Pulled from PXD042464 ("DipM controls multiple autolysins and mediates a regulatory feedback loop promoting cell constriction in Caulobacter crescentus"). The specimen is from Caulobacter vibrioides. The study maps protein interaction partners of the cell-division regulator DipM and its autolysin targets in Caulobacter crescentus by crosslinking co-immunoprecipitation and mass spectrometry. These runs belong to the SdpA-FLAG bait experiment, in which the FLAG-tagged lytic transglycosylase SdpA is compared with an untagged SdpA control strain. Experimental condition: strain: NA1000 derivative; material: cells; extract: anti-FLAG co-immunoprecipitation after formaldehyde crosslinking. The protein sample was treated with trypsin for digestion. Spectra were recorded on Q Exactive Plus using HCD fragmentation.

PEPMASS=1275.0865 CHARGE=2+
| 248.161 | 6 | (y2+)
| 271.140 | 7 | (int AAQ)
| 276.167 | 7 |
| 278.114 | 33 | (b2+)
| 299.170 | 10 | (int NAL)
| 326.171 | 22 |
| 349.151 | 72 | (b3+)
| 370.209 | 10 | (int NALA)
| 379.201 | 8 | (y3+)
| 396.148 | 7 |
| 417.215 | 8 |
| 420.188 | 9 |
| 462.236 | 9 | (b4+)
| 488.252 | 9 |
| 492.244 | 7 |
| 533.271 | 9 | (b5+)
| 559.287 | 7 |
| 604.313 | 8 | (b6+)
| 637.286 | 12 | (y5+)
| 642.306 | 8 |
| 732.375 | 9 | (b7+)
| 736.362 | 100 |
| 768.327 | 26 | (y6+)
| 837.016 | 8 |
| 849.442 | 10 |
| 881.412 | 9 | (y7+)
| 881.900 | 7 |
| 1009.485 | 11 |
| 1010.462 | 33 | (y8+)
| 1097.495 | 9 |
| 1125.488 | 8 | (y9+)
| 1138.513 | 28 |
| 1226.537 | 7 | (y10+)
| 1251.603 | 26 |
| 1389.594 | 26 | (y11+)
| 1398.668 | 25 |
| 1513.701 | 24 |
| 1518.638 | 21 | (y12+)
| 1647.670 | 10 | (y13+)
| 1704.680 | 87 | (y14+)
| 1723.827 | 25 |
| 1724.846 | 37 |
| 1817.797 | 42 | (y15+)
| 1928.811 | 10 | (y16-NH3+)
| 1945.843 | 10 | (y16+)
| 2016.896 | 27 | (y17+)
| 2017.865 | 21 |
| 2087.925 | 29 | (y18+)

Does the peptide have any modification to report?
Negative.

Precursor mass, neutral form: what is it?
That works out to 2548.158 Da: (m/z − 1.00728) × 2.

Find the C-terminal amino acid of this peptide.
Lysine, K.

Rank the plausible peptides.
YNALAAQLGEEYTDELMEEMTK
Confidence: strong

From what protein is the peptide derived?
Energy-dependent translational throttle protein EttA (ettA, A0A0H3CA59), residues 104 to 125.